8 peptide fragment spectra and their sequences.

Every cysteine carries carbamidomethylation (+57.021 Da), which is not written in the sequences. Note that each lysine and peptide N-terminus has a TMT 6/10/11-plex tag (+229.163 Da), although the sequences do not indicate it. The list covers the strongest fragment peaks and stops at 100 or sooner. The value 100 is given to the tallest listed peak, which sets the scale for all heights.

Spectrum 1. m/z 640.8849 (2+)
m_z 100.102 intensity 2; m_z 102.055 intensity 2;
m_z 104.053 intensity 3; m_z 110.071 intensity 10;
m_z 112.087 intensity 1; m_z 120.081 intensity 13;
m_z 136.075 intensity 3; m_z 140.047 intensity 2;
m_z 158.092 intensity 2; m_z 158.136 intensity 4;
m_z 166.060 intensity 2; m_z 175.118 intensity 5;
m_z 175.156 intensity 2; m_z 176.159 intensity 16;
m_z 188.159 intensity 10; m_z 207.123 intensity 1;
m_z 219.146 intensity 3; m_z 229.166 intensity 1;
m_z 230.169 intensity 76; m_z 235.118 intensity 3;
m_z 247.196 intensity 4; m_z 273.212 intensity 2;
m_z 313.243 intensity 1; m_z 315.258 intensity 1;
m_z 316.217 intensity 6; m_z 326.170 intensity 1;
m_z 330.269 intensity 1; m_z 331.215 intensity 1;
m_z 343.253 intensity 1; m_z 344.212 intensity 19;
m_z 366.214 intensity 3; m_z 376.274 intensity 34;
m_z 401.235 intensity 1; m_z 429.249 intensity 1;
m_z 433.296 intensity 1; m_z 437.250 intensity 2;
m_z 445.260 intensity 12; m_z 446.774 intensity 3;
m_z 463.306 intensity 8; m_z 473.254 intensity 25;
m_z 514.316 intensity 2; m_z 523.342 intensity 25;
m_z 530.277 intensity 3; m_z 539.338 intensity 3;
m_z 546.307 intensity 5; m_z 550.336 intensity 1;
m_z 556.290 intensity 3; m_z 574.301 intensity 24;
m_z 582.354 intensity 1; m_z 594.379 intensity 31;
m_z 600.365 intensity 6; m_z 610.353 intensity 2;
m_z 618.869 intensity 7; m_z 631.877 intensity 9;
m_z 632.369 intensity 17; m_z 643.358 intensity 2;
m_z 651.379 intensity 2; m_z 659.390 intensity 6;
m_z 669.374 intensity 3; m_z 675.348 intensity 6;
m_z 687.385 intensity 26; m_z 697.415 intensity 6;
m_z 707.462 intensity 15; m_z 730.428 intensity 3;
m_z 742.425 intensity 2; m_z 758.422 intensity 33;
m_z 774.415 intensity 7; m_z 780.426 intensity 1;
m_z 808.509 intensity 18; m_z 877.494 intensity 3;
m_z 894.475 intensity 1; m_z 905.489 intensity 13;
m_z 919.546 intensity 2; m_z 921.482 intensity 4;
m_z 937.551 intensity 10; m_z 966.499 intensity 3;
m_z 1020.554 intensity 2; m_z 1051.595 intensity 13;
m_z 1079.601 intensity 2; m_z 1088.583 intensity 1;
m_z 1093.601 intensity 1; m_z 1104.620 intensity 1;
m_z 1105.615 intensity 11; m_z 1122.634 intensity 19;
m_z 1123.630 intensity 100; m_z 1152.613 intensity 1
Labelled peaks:
230.169,cleaved tag
376.274,y1
758.422,b5
594.379,y3
687.385,b4
473.254,b2
523.342,y2
574.301,b3
344.212,b1
808.509,y5
632.369,p-17^2+
707.462,y4
120.081,Imm-F
905.489,b6
445.260,a2
937.551,y6
631.877,p-18^2+
659.390,a4
316.217,a1
546.307,a3
877.494,a6
669.374,b4-18
730.428,a5
556.290,b3-18
102.055,Imm-E
919.546,y6-18
Likeliest peptide: NETLAFK - very high, 99%
PTMs: only the fixed ones
Calculated mass: 1279.7542 Da
Species: Nematostella vectensis
Residues the ladder does not order: none

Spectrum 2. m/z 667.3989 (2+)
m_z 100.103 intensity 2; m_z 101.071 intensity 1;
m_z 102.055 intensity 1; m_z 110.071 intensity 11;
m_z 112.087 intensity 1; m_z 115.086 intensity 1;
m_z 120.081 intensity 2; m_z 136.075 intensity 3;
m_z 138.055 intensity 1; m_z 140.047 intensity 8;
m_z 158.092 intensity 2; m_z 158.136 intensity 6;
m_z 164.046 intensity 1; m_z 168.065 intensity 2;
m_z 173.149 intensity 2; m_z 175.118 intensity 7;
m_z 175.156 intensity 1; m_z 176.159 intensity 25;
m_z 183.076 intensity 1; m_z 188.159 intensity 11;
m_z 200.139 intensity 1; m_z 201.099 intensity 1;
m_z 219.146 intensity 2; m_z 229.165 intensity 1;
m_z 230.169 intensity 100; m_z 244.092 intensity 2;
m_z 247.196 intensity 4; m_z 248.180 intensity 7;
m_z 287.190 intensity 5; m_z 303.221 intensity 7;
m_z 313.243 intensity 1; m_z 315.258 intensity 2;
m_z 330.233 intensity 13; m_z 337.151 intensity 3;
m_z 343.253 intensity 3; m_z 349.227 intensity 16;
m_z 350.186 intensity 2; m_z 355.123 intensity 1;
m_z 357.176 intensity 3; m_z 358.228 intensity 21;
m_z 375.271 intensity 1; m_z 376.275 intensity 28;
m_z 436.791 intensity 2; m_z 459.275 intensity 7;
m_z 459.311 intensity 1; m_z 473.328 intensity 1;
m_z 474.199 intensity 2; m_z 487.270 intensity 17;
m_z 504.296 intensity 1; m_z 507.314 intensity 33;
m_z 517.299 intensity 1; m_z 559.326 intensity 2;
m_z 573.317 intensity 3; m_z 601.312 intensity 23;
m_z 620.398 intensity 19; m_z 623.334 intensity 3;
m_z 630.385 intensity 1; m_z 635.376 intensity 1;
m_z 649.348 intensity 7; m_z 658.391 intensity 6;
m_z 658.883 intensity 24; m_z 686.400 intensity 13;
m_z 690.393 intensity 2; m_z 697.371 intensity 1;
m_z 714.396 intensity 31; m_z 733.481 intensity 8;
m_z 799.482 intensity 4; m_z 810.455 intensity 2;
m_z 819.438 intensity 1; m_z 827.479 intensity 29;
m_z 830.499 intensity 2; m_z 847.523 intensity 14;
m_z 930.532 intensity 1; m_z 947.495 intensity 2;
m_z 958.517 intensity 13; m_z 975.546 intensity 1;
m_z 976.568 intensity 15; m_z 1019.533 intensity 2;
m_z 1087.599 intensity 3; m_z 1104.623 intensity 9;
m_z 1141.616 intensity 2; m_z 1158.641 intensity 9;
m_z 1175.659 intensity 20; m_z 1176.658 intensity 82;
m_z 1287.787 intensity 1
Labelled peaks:
230.169,cleaved tag
507.314,y2
714.396,b4
827.479,b5
376.275,y1
658.883,p-17^2+
601.312,b3
358.228,b1
620.398,y3
487.270,b2
976.568,y6
847.523,y5
686.400,a4
958.517,b6
330.233,a1
733.481,y4
459.275,a2
658.391,p-18^2+
799.482,a5
573.317,a3
357.176,internal-ENL
244.092,internal-EN
810.455,b5-17
830.499,y5-17
101.071,Imm-Q
102.055,Imm-E
697.371,b4-17
Likeliest peptide: QENLIMK - very high, 99%
PTMs: only the fixed ones
Calculated mass: 1332.7841 Da
Species: Nematostella vectensis
Residues the ladder does not order: none

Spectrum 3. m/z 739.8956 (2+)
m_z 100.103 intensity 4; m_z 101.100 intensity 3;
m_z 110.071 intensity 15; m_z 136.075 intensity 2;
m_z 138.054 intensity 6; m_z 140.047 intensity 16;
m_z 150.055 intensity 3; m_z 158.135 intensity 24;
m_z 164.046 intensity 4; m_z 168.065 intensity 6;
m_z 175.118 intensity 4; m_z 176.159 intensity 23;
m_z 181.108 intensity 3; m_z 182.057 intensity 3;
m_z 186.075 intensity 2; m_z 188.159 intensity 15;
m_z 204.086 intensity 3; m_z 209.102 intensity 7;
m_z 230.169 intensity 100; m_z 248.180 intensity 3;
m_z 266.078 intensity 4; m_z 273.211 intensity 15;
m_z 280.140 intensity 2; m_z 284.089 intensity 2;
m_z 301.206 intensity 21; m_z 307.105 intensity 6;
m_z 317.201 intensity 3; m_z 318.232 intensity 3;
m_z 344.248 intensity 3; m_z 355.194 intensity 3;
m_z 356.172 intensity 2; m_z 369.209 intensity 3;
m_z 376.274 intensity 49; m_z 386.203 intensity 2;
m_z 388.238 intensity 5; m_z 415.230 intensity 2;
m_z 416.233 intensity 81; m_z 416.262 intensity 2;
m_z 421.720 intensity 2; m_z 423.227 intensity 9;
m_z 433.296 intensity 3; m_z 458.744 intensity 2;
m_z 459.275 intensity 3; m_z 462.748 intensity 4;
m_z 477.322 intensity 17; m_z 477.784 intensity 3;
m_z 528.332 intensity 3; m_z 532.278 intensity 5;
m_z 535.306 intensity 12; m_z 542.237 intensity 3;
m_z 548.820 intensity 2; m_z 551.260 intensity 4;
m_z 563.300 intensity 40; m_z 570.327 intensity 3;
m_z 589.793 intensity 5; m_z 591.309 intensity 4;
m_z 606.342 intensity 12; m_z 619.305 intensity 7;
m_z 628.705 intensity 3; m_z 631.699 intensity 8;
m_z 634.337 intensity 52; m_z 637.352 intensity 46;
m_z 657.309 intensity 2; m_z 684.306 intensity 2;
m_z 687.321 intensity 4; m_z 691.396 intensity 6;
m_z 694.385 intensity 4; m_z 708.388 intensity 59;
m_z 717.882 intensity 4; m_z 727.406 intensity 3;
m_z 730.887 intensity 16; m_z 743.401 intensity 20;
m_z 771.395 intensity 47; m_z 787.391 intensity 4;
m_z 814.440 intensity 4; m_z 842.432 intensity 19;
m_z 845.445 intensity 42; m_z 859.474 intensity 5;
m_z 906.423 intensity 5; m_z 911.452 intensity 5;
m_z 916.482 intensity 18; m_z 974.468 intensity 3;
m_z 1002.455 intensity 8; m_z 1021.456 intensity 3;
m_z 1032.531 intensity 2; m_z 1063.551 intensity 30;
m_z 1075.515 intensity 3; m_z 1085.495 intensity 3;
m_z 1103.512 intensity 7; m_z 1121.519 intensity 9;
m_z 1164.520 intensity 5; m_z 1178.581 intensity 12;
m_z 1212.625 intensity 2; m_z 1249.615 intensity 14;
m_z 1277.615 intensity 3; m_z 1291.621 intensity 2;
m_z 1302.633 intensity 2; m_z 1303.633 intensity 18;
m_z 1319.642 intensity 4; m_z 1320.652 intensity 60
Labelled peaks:
230.169,cleaved tag
416.233,b2
708.388,y4
634.337,b4
376.274,y1
771.395,b5
637.352,y3
845.445,y5
563.300,b3
1063.551,y7
301.206,b1
743.401,a5
842.432,b6
916.482,y6
477.322,y2
730.887,p-18^2+
273.211,a1
110.071,Imm-H
606.342,a4
1178.581,y8
535.306,a3
423.227,y5^2+
1002.455,b7
1103.512,b8
209.102,internal-AH
532.278,y7^2+
589.793,y8^2+
388.238,a2
814.440,a6
1085.495,b8-18
1075.515,a8
181.108,internal-AH-28
974.468,a7
280.140,internal-AHA
356.172,internal-FAH
458.744,y6^2+
421.720,b6^2+
386.203,b5^2+
Likeliest peptide: ADFAHACTK - very high, 99%
PTMs: only the fixed ones
Calculated mass: 1477.7753 Da
Residues the ladder does not order: none

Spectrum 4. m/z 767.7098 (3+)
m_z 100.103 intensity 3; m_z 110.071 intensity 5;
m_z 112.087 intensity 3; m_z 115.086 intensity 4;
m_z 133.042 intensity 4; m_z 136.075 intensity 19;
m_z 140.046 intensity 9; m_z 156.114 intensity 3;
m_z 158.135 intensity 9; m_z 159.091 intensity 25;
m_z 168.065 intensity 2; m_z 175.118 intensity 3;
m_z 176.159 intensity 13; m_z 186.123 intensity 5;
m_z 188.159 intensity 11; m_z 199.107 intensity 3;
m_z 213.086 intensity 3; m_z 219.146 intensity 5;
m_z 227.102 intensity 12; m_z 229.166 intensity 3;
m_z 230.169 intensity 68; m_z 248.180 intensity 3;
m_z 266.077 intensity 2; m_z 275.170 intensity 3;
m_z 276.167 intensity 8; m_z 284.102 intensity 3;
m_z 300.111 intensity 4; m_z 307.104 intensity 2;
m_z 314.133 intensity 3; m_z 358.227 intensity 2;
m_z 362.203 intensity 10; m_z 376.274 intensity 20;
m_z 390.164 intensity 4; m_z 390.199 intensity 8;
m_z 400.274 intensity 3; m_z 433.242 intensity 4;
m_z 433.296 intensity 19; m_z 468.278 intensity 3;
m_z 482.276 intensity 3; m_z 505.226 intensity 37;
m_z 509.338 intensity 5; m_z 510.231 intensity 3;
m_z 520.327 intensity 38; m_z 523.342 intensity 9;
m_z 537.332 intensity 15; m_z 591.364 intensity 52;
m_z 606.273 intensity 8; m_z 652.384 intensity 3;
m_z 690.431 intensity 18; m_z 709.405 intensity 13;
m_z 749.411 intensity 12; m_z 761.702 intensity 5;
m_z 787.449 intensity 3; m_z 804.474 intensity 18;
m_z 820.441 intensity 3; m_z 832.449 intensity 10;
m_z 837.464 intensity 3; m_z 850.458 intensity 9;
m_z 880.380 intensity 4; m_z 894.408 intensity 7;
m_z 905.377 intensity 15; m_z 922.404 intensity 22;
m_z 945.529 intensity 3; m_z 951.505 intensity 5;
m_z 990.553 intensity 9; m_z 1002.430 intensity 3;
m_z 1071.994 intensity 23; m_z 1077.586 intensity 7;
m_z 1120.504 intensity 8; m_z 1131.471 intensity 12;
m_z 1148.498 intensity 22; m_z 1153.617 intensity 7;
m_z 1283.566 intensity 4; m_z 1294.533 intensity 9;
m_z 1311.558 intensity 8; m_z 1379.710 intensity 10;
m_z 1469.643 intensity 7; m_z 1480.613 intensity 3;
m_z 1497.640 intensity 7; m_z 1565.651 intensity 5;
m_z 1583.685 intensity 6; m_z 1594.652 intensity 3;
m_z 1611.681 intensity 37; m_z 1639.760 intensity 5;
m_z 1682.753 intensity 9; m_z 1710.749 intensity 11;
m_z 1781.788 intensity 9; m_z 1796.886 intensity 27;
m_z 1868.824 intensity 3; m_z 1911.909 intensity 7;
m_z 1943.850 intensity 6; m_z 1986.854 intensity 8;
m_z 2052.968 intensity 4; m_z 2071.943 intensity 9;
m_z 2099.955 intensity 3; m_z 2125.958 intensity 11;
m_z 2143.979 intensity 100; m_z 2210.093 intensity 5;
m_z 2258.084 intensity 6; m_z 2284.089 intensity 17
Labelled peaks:
230.169,cleaved tag
591.364,y4
520.327,y3
505.226,b2
1611.681,b10
1796.886,y13
159.091,Imm-W
1148.498,b7
922.404,b5
376.274,y1
433.296,y2
136.075,Imm-Y
690.431,y5
804.474,y6
905.377,b5-17
1131.471,b7-17
227.102,internal-PE
1710.749,b11
362.203,a1
1379.710,y10
1682.753,a11
1294.533,b8-17
990.553,y7
1781.788,b12
390.199,b1
1311.558,b8
1120.504,a7
606.273,b3
894.408,a5
1469.643,a9
1497.640,b9
1153.617,y8
1911.909,y14
1583.685,a10
761.702,p-18^3+
1283.566,a8
133.042,Imm-C(cam)
390.164,internal-PEY
787.449,y6-17
1594.652,b10-17
199.107,internal-PE-28
510.231,b6^2+
1002.430,b6-17
1868.824,b13
112.087,Imm-R-17
1480.613,b9-17
Likeliest peptide: CDTCRPEYWNVASGK - very high, 99%
PTMs: only the fixed ones
Calculated mass: 2300.1084 Da
Species: Nematostella vectensis
Residues the ladder does not order: C4-R5

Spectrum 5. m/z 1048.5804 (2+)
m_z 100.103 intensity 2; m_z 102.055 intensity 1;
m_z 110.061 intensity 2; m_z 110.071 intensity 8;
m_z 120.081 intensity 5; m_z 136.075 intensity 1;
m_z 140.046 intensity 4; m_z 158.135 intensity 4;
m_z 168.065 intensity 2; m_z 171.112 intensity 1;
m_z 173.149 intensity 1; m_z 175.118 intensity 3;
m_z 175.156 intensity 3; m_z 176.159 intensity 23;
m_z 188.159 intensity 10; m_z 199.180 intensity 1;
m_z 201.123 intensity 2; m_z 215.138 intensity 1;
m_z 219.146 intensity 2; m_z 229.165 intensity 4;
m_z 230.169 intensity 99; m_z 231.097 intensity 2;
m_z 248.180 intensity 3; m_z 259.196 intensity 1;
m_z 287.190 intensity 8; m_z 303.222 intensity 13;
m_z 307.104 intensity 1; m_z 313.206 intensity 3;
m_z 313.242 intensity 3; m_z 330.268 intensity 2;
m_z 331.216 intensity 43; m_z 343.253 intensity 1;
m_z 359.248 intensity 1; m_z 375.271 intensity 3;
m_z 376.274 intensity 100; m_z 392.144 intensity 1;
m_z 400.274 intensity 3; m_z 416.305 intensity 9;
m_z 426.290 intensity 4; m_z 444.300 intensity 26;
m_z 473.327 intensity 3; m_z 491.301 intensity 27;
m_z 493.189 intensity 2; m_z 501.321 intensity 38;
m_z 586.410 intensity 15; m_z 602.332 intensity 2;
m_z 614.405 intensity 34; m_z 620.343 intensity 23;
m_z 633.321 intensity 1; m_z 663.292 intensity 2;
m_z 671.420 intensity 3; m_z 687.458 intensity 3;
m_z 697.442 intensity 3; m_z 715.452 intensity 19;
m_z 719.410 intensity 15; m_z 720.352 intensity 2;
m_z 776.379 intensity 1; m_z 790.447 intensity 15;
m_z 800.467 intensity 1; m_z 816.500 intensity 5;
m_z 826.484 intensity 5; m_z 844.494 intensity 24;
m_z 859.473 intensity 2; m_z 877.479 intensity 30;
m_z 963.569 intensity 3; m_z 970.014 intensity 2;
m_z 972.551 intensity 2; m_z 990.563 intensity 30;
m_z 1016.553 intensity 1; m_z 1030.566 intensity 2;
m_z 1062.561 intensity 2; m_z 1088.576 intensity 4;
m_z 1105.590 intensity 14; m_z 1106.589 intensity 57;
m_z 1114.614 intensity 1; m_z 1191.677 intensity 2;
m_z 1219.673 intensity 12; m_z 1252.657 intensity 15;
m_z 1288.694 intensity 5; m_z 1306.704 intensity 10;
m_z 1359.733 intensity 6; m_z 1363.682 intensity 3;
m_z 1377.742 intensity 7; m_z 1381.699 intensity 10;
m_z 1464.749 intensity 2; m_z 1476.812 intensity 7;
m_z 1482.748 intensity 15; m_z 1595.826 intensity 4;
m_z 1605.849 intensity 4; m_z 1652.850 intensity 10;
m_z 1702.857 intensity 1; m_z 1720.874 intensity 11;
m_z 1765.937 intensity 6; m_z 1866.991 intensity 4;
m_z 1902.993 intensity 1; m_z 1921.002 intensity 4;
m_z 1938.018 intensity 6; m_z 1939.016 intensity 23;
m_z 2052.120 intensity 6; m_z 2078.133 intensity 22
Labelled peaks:
376.274,y1
230.169,cleaved tag
1106.589,b8
331.216,b1
501.321,b3
614.405,b4
877.479,y6
990.563,y7
491.301,y2
444.300,b2
844.494,b6
620.343,y3
715.452,b5
719.410,y4
586.410,a4
1252.657,y9
1482.748,y11
790.447,y5
1105.590,y8
303.222,a1
1219.673,b9
1720.874,b14
1652.850,y13
1381.699,y10
1306.704,b10
416.305,a2
1476.812,b12
1377.742,b11
1359.733,b11-18
1765.937,y14
816.500,a6
826.484,b6-18
120.081,Imm-F
1288.694,b10-18
426.290,b2-18
1605.849,b13
1595.826,y12
1088.576,b8-18
687.458,a5
697.442,b5-18
473.327,a3
1363.682,y10-18
1191.677,a9
602.332,y3-18
1464.749,y11-18
231.097,internal-TE
859.473,y6-18
201.123,internal-IS
493.189,internal-TEFD
972.551,y7-18
102.055,Imm-E
392.144,internal-EFD
171.112,internal-LG
359.248,y1-17
215.138,internal-LT
1702.857,b14-18
Likeliest peptide: TLGLTEFDISAVEDK - very high, 99%
PTMs: only the fixed ones
Calculated mass: 2095.1454 Da
Species: Nematostella vectensis
Residues the ladder does not order: none

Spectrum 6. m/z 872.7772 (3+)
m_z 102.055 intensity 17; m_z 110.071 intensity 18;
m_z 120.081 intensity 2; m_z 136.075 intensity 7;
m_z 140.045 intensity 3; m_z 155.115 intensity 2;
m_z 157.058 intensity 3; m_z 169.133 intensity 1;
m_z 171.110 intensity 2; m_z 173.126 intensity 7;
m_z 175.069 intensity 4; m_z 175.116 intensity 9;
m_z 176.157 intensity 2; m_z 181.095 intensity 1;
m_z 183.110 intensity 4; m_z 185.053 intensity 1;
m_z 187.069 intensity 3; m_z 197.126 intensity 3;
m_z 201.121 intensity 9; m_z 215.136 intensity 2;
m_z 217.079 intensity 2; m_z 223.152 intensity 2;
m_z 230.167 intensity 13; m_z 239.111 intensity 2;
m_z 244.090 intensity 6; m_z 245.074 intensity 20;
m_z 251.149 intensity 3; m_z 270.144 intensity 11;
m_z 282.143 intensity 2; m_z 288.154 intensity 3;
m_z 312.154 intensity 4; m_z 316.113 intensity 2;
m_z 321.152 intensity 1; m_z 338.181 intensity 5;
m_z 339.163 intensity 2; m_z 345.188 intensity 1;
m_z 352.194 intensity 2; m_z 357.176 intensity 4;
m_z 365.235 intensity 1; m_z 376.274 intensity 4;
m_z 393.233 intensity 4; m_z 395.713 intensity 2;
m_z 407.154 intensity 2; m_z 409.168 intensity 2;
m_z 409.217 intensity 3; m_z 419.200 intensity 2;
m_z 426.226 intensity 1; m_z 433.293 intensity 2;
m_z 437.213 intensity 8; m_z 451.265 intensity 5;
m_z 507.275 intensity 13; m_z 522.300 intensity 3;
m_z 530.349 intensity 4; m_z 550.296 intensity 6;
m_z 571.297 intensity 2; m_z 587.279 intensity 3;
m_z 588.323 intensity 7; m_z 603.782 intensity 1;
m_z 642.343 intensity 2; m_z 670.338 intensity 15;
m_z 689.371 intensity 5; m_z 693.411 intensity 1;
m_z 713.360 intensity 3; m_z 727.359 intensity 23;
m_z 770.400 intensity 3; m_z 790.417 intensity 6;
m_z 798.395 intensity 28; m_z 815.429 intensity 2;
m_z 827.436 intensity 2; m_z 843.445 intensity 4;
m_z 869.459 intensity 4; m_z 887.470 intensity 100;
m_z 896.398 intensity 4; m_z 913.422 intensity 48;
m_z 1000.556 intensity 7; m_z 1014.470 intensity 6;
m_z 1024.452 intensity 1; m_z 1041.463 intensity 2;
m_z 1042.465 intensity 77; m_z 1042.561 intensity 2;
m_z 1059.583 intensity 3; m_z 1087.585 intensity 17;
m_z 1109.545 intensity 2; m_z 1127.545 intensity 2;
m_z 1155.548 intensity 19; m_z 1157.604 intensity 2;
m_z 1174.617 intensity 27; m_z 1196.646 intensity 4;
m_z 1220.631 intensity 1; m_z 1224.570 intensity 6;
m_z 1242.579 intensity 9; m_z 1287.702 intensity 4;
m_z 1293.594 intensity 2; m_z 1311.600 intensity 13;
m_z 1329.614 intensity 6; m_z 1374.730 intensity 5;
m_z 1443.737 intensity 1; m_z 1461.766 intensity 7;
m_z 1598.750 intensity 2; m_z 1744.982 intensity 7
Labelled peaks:
887.470,y7
1042.465,b7
913.422,b6
798.395,b5
1174.617,y10
727.359,b4
245.074,internal-DE
1155.548,b8
110.071,Imm-H
102.055,Imm-E
1087.585,y9
670.338,b3
507.275,b2
230.167,cleaved tag
1311.600,b10-18
270.144,internal-ISS-18
175.116,y1
1242.579,b9
201.121,internal-IS
437.213,internal-PTTH
173.126,internal-IS-28
1000.556,y8
1461.766,y13
136.075,Imm-Y
588.323,y4
1224.570,b9-18
550.296,internal-PTTHI
244.090,internal-GAD
790.417,y6
1329.614,b10
1014.470,a7
338.181,y2
1374.730,y12
451.265,y3
689.371,y5
393.233,b1
183.110,internal-IS-18
843.445,y15-18^2+
1287.702,y11
869.459,y7-18
175.069,internal-SS
896.398,b6-17
187.069,internal-AD
288.154,internal-ISS
251.149,internal-HI
770.400,a5
713.360,internal-PTTHIY
157.058,internal-SS-18
395.713,y6^2+
642.343,a3
239.111,internal-TH
571.297,y4-17
1598.750,b13-18
407.154,internal-YGAD
316.113,internal-ADE
223.152,internal-HI-28
217.079,internal-DE-28
352.194,internal-THI
365.235,a1
345.188,y5^2+
1024.452,b7-18
321.152,y2-17
Likeliest peptide: YNYGADEISSLSSIPTTHIYR - very high, 99%
PTMs: only the fixed ones
Calculated mass: 2615.3070 Da
Species: Nematostella vectensis
Residues the ladder does not order: none

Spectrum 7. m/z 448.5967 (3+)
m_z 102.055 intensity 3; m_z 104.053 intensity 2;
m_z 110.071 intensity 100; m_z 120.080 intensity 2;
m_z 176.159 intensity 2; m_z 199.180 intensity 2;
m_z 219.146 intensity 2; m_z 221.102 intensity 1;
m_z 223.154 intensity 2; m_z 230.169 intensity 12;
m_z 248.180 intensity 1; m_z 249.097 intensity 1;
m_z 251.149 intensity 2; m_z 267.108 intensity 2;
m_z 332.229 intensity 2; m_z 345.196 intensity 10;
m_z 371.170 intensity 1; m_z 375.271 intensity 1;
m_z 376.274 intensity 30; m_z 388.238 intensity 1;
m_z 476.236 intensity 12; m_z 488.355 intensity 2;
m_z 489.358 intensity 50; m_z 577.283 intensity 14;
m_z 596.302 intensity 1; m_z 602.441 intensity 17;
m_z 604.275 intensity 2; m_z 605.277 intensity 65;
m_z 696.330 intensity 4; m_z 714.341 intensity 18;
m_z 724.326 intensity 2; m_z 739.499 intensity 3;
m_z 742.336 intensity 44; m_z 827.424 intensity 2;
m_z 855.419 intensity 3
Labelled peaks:
110.071,Imm-H
605.277,b3
489.358,y2
742.336,b4
376.274,y1
714.341,a4
602.441,y3
577.283,a3
230.169,cleaved tag
476.236,b2
345.196,b1
855.419,b5
739.499,y4
102.055,Imm-E
724.326,b4-18
223.154,internal-HL-28
251.149,internal-HL
827.424,a5
104.053,Imm-M
267.108,internal-EH
249.097,internal-EH-18
Likeliest peptide: DMEHLLK - very high, 99%
PTMs: only the fixed ones
Calculated mass: 1342.7685 Da
Species: Nematostella vectensis
Residues the ladder does not order: none

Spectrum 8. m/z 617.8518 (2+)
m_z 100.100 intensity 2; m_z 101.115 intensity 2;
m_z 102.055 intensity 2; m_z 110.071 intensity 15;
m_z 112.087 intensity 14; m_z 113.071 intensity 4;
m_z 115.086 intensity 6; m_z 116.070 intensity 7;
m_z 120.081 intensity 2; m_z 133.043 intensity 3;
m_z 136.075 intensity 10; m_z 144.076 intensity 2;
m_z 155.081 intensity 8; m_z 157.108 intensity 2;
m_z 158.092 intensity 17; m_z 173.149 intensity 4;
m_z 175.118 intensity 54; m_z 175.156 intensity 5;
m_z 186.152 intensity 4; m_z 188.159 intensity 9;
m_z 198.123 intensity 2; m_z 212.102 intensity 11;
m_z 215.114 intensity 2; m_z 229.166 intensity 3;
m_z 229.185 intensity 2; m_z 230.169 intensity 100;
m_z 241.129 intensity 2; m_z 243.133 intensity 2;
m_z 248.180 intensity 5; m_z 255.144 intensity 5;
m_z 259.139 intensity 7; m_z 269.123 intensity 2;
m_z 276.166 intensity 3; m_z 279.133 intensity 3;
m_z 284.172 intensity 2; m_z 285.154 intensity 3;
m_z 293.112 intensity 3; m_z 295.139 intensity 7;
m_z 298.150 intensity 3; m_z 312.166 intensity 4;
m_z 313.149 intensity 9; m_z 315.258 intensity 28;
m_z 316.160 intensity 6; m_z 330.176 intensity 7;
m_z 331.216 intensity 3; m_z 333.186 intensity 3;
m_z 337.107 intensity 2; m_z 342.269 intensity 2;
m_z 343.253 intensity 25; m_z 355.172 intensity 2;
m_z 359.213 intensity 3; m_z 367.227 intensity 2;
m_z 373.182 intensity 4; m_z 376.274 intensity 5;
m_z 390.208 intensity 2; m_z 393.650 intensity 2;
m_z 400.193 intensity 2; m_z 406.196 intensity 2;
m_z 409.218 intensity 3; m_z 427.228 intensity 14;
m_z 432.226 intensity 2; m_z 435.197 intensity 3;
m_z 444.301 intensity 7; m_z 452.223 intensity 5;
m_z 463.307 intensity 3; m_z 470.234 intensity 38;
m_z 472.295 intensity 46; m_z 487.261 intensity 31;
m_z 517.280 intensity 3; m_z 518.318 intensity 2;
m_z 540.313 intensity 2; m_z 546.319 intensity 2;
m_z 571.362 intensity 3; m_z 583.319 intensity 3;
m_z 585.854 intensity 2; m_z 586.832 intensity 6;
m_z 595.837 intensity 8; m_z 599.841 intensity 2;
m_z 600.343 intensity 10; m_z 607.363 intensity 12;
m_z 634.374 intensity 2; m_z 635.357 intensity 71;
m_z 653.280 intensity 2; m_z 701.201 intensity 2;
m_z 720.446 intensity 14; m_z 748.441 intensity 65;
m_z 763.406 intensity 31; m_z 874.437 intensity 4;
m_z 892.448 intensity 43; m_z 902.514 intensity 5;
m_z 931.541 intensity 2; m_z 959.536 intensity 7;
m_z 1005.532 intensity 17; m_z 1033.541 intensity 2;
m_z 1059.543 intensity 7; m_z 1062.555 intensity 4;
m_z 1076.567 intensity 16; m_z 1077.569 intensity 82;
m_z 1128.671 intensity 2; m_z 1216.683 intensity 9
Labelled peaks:
230.169,cleaved tag
635.357,b3
748.441,b4
175.118,y1
472.295,b2
892.448,y8
470.234,y5-17
487.261,y5
763.406,y7
315.258,a1
343.253,b1
158.092,y1-17
112.087,Imm-R-17
720.446,a4
607.363,a3
212.102,internal-PGG
136.075,Imm-Y
600.343,y6
313.149,internal-PGGT
155.081,internal-PG
959.536,b7
444.301,a2
259.139,y2-17
316.160,y3-17
902.514,b6
874.437,y8-18
373.182,y4-17
276.166,y2
293.112,internal-EY
333.186,y3
583.319,y6-17
406.196,internal-EYL
157.108,y1-18
390.208,y4
102.055,Imm-E
931.541,a7
Likeliest peptide: IEYLPGGTR - very high, 99%
PTMs: only the fixed ones
Calculated mass: 1233.6920 Da
Species: Nematostella vectensis
Residues the ladder does not order: none

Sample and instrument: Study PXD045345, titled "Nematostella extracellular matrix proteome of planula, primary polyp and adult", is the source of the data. Organism(s): Nematostella vectensis. Mesoglea decellularized with N-lauryl-sarcosinate and water washes; proteins solubilized in 1 M DTT at 90 °C, TCA precipitated, SP3 trypsin digestion, TMT10plex labelling pooled as TMT9plex, offline high pH RP fractionation, LC-MS/MS on Q Exactive. Proteolysis: trypsin. The spectra were recorded on Q Exactive.